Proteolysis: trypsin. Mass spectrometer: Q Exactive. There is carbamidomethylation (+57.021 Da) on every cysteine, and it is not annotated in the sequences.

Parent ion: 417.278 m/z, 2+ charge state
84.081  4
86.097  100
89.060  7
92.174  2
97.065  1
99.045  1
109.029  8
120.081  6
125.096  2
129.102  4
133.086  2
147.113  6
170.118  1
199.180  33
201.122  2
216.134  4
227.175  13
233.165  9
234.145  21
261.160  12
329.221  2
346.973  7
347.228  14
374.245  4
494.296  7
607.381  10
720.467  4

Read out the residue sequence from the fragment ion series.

The precursor m/z of 417.278 at charge 2+ translates to a neutral mass of 832.541 Da.

Start at 19.018 (water plus a proton) and follow the y series from the C-terminus:
y1 147.113: +128.095 = K
y2 234.145: +87.032 = S
y3 347.228: +113.083 = L/I
y4 494.296: +147.068 = F
y5 607.381: +113.085 = L/I
y6 720.467: +113.086 = L/I
Step from the last y ion to MH+: 113.08 = L/I

Calculated mass 832.542 Da; matched peptide LLLFLSK. Caveat: nothing in these steps tells L from I.

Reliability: high
Peak annotations:
84.081 K-NH3 immonium
86.097 L/I immonium
120.081 F immonium
129.102 y1-H2O
147.113 y1
199.180 a2
201.122 int LS
216.134 y2-H2O
227.175 b2
233.165 int LF-CO
234.145 y2
261.160 int LF
329.221 y3-H2O
347.228 y3
374.245 int LLF
494.296 y4
607.381 y5
720.467 y6